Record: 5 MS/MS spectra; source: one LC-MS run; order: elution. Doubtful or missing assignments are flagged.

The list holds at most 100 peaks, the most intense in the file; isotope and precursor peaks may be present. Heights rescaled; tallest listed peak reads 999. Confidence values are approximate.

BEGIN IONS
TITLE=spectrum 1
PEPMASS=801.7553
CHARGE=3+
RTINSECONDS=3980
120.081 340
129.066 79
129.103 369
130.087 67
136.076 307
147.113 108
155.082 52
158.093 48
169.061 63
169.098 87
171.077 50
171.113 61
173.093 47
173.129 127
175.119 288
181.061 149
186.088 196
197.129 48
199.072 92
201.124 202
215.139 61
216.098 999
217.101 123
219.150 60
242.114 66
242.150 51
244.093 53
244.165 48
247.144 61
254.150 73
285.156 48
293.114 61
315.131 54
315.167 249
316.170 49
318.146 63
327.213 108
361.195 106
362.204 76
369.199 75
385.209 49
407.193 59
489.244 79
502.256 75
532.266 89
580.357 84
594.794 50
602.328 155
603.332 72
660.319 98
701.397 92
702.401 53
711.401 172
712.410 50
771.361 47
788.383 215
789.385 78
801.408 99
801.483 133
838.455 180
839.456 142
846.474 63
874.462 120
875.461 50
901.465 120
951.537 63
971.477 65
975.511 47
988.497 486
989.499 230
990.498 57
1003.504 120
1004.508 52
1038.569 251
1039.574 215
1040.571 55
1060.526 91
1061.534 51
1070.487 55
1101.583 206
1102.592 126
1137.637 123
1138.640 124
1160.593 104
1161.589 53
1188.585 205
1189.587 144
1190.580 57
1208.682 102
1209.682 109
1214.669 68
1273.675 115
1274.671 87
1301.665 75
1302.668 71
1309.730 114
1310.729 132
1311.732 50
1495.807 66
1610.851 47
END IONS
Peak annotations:
| m/z | ion |
|---|---|
| 175.119 | y1 |
| 369.199 | y3 |
| 532.266 | y4 |
| 660.319 | y5 |
| 788.383 | y6 |
| 901.465 | y7 |
| 988.497 | y8 |
| 1101.583 | y9 |
| 1214.669 | y10 |
| 171.113 | b2 |
| 327.213 | b3 |
| 580.357 | b6 |
| 711.401 | b7 |
| 874.462 | b8 |
| 1003.504 | b9 |
| 502.256 | b9^2 |
| 1060.526 | b10 |
| 1188.585 | b11 |
| 594.794 | b11^2 |
| 1301.665 | b12 |
| 158.093 | y1-NH3 |
| 771.361 | y6-NH3 |
| 971.477 | y8-NH3 |
| 975.511 | a9 |
| 1160.593 | a11 |
| 1273.675 | a12 |
| 254.150 | int(PGV) |
| 315.131 | int(EGQ) |
| 136.076 | imm. Y |
| 712.410 | b7 isotope |
| 789.385 | y6 isotope |
| 875.461 | b8 isotope |
| 989.499 | y8 isotope |
| 990.498 | y8 2nd isotope |
| 1004.508 | b9 isotope |
| 1061.534 | b10 isotope |
| 1102.592 | y9 isotope |
| 1161.589 | a11 isotope |
| 1189.587 | b11 isotope |
| 1190.580 | b11 2nd isotope |
| 1274.671 | a12 isotope |
| 1302.668 | b12 isotope |
Peptide: GLRPGVMYEGQLISIQQYGHR isolated at M+1
Reliability: near certain, 99%
Formula: C106H168N32O30S

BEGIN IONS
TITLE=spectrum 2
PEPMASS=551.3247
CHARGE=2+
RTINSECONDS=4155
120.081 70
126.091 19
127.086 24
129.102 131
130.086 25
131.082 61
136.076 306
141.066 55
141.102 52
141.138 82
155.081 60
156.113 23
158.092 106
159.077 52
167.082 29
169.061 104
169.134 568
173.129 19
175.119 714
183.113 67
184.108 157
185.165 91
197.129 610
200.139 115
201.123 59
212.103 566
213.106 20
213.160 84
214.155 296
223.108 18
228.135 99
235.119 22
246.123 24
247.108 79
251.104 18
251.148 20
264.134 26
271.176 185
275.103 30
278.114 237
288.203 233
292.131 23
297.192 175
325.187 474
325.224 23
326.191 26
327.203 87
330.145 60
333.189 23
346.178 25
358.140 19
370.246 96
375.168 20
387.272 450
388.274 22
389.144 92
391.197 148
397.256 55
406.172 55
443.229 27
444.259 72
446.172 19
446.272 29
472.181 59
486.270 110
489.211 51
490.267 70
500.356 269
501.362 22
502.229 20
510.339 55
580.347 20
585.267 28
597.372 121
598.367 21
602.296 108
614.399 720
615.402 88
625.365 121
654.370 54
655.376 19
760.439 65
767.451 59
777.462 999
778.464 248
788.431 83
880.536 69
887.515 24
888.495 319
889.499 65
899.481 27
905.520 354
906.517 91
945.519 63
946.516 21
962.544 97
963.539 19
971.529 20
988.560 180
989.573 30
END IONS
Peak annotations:
| m/z | ion |
|---|---|
| 175.119 | y1 |
| 288.203 | y2 |
| 387.272 | y3 |
| 500.356 | y4 |
| 614.399 | y5 |
| 777.462 | y6 |
| 905.520 | y7 |
| 962.544 | y8 |
| 197.129 | b2 |
| 325.187 | b3 |
| 602.296 | b5 |
| 158.092 | y1-NH3 |
| 271.176 | y2-NH3 |
| 370.246 | y3-NH3 |
| 597.372 | y5-NH3 |
| 760.439 | y6-NH3 |
| 888.495 | y7-NH3 |
| 945.519 | y8-NH3 |
| 585.267 | b5-NH3 |
| 169.134 | a2 |
| 297.192 | a3 |
| 185.165 | int(IV-CO) |
| 200.139 | int(NI-CO) |
| 213.160 | int(IV) |
| 228.135 | int(NI) |
| 264.134 | int(QY-CO) |
| 278.114 | int(YN) |
| 292.131 | int(QY) |
| 327.203 | int(NIV) |
| 391.197 | int(YNI) |
| 406.172 | int(QYN) |
| 490.267 | int(YNIV) |
| 136.076 | imm. Y |
| 326.191 | b3 isotope |
| 388.274 | y3 isotope |
| 501.362 | y4 isotope |
| 615.402 | y5 isotope |
| 778.464 | y6 isotope |
| 889.499 | y7-NH3 isotope |
| 906.517 | y7 isotope |
| 946.516 | y8-NH3 isotope |
| 963.539 | y8 isotope |
Peptide: [Delta:H(2)C(2)]-LGQYNIVIR
Reliability: very likely, 85%
Mass error: +0.6 ppm

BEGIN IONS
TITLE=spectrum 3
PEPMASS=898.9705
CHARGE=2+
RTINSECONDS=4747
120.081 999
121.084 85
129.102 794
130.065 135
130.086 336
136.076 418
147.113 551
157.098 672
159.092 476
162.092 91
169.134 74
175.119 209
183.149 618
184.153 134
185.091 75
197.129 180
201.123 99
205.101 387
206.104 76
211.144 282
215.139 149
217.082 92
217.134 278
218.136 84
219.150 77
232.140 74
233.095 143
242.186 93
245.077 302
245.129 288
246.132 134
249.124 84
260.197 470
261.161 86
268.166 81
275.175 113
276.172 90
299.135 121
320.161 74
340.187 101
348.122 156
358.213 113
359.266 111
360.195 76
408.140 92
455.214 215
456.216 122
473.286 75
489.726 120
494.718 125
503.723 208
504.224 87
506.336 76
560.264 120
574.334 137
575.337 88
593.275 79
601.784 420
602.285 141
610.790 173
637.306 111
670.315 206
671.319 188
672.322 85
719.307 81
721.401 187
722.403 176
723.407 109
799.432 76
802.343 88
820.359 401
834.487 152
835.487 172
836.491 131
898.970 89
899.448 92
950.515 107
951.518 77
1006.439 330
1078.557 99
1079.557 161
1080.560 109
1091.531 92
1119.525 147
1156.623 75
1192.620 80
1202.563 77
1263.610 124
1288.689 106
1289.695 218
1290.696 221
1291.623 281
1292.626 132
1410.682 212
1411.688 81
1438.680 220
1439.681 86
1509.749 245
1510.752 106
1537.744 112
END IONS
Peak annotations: -
Peptide: not identified

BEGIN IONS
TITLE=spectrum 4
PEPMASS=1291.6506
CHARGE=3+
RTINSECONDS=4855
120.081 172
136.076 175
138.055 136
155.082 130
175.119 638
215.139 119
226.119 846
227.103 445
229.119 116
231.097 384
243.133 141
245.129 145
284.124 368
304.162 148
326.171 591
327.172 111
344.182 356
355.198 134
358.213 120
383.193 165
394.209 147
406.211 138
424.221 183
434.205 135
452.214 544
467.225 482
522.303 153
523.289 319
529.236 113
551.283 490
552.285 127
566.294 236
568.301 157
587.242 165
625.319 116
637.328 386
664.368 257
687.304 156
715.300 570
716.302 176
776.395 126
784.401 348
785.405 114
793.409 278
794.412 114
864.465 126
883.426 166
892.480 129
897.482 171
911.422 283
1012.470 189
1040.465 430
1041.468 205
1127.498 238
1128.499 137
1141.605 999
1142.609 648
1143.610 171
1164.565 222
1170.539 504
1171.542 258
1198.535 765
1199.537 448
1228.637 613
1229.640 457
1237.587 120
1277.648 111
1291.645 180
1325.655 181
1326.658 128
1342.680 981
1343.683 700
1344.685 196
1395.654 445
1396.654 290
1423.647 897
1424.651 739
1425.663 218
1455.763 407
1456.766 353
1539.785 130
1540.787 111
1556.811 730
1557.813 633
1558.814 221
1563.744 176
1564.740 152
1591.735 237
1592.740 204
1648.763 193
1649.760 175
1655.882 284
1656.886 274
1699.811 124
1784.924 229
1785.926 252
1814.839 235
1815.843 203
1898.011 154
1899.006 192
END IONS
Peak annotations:
| m/z | ion |
|---|---|
| 175.119 | y1 |
| 304.162 | y2 |
| 467.225 | y3 |
| 566.294 | y4 |
| 637.328 | y5 |
| 784.401 | y6 |
| 897.482 | y7 |
| 1141.605 | y9 |
| 1228.637 | y10 |
| 1342.680 | y11 |
| 1455.763 | y12 |
| 1556.811 | y13 |
| 1655.882 | y14 |
| 1784.924 | y15 |
| 1898.011 | y16 |
| 587.242 | b5 |
| 715.300 | b6 |
| 911.422 | b8 |
| 1040.465 | b9 |
| 1127.498 | b10 |
| 1198.535 | b11 |
| 1423.647 | b13 |
| 1591.735 | b15 |
| 1648.763 | b16 |
| 1325.655 | y11-NH3 |
| 1539.785 | y13-NH3 |
| 687.304 | a6 |
| 883.426 | a8 |
| 1012.470 | a9 |
| 1170.539 | a11 |
| 1395.654 | a13 |
| 1563.744 | a15 |
| 155.082 | int(GP) |
| 215.139 | int(TL) |
| 226.119 | int(QP) |
| 227.103 | int(PE) |
| 229.119 | int(VE) |
| 243.133 | int(LE) |
| 245.129 | int(PF) |
| 284.124 | int(GPE) |
| 326.171 | int(PVE) |
| 358.213 | int(PFL) |
| 383.193 | int(GPEV) |
| 394.209 | int(APQP) |
| 452.214 | int(PAGPE) |
| 529.236 | int(DREQ) |
| 551.283 | int(PAGPEV) |
| 568.301 | int(PEVLE) |
| 120.081 | imm. F |
| 136.076 | imm. Y |
| 327.172 | int(PVE) isotope |
| 552.285 | int(PAGPEV) isotope |
| 716.302 | b6 isotope |
| 785.405 | y6 isotope |
| 1041.468 | b9 isotope |
| 1128.499 | b10 isotope |
| 1142.609 | y9 isotope |
| 1143.610 | y9 2nd isotope |
| 1171.542 | a11 isotope |
| 1199.537 | b11 isotope |
| 1229.640 | y10 isotope |
| 1326.658 | y11-NH3 isotope |
| 1343.683 | y11 isotope |
| 1344.685 | y11 2nd isotope |
| 1396.654 | a13 isotope |
| 1424.651 | b13 isotope |
| 1425.663 | b13 2nd isotope |
| 1456.766 | y12 isotope |
| 1540.787 | y13-NH3 isotope |
| 1557.813 | y13 isotope |
| 1558.814 | y13 2nd isotope |
| 1564.740 | a15 isotope |
| 1592.740 | b15 isotope |
| 1649.760 | b16 isotope |
| 1656.886 | y14 isotope |
| 1785.926 | y15 isotope |
| 1899.006 | y16 isotope |
Peptide: ADDREQPVESAPQPAGPEVLEVTLNSPFLFAVYER isolated at M+2
Reliability: near certain, 99%
Formula: C173H264N44O57

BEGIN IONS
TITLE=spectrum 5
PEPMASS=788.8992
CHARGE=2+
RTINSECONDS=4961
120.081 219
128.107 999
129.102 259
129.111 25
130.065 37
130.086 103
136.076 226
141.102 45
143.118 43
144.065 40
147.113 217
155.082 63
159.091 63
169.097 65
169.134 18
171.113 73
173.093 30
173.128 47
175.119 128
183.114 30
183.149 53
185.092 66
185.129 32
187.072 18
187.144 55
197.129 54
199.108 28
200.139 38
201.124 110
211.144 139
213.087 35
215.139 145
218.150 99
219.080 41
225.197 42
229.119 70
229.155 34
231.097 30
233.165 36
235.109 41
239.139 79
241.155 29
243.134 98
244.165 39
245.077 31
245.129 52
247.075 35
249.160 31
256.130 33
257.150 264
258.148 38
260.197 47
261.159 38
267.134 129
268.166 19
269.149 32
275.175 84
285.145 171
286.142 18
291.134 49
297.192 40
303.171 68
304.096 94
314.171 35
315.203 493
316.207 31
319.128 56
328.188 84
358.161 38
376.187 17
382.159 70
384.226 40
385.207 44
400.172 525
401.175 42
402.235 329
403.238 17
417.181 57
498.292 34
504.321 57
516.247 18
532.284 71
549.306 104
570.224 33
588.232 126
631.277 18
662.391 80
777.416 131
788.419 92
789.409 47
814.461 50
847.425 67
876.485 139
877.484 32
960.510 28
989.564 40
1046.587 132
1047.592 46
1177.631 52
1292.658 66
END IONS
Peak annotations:
| m/z | ion |
|---|---|
| 147.113 | y1 |
| 218.150 | y2 |
| 315.203 | y3 |
| 402.235 | y4 |
| 549.306 | y5 |
| 662.391 | y6 |
| 777.416 | y7 |
| 876.485 | y8 |
| 989.564 | y9 |
| 1046.587 | y10 |
| 1177.631 | y11 |
| 1292.658 | y12 |
| 285.145 | b2 |
| 400.172 | b3 |
| 588.232 | b5 |
| 129.102 | y1-H2O |
| 130.086 | y1-NH3 |
| 200.139 | y2-H2O |
| 201.124 | y2-NH3 |
| 297.192 | y3-H2O |
| 384.226 | y4-H2O |
| 385.207 | y4-NH3 |
| 267.134 | b2-H2O |
| 382.159 | b3-H2O |
| 570.224 | b5-H2O |
| 128.107 | a1 |
| 257.150 | a2 |
| 141.102 | int(PA-CO) |
| 143.118 | int(GL-CO) |
| 169.097 | int(PA) |
| 171.113 | int(GL) |
| 185.092 | int(SP) |
| 219.080 | int(DM-CO) |
| 229.119 | int(DL) |
| 233.165 | int(LF-CO) |
| 235.109 | int(FS) |
| 245.077 | int(ED) |
| 247.075 | int(DM) |
| 256.130 | int(SPA) |
| 261.159 | int(LF) |
| 304.096 | int(DMG) |
| 328.188 | int(LVD) |
| 376.187 | int(DLF) |
| 417.181 | int(DMGL) |
| 120.081 | imm. F |
| 129.111 | a1 isotope |
| 316.207 | y3 isotope |
| 401.175 | b3 isotope |
| 403.238 | y4 isotope |
| 877.484 | y8 isotope |
| 1047.592 | y10 isotope |
Peptide: [Acetyl]-LEDMGLVDLFSPAK
Reliability: very likely, 85%
Formula: C71H113N15O23S
Mass error: -1.0 ppm

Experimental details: The digest was prepared with trypsin. Peptides were fragmented with HCD and the spectra were recorded on Q Exactive.